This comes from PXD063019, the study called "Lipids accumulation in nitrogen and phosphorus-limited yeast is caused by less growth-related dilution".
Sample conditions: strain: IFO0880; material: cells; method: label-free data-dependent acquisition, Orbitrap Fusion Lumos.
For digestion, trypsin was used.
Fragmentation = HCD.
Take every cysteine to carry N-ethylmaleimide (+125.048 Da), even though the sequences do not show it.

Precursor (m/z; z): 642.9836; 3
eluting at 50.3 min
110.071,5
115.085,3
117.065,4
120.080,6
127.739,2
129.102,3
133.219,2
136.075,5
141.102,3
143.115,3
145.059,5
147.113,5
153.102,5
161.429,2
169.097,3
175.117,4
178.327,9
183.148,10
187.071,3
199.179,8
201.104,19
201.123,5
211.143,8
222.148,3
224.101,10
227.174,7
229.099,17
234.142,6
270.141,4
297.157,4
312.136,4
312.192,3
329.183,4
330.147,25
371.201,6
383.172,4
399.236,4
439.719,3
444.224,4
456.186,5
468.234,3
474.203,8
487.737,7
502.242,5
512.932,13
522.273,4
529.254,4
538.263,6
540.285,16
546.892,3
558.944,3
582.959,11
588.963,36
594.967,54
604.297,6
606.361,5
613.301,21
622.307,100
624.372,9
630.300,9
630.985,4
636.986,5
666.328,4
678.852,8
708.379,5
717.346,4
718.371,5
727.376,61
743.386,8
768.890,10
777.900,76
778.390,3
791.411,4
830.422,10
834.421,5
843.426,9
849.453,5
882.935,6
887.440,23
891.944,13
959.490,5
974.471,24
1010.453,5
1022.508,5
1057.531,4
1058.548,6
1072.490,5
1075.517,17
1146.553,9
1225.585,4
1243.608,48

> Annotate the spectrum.
622.307 y12^2, 777.900 y15^2, 727.376 y14^2, 594.967 y17^3, 1243.608 y12, 330.147 internal PMT, 974.471 y9, 887.440 y8, 613.301 y12-H2O^2, 201.104 internal PM-CO, 229.099 internal PM, 1075.517 y10, 540.285 internal PMTPL, 891.944 y17^2, 830.422 y7, 183.148 internal PL-CO, 224.101 b3-H2O, 768.890 y15-H2O^2, 630.300 y5, 843.426 y16^2, 1146.553 y11, 678.852 y13^2, 211.143 internal PL, 474.203 b5, 743.386 y6, 487.737 y9^2, 371.201 y3, 882.935 y17-H2O^2, 234.142 y2, 538.263 y10^2, 502.242 y4, 147.113 y1, 718.371 y14-H2O^2, 1022.508 b11-H2O, 201.123 internal SL, 834.421 b9-H2O, 110.071 imm. H, 456.186 b5-H2O, 636.986 precursor-H2O^3, 145.059 b2, 329.183 internal SLQ, 444.224 y8^2, 666.328 b7-H2O, 529.254 y10-H2O^2, 117.065 a2, 1225.585 y12-H2O, 312.136 internal PMT-H2O, 312.192 internal TPL, 129.102 y1-H2O, 169.097 internal PA, 141.102 internal PA-CO

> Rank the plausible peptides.
* GSPMTPLPATSGSLQMHSK [very strong]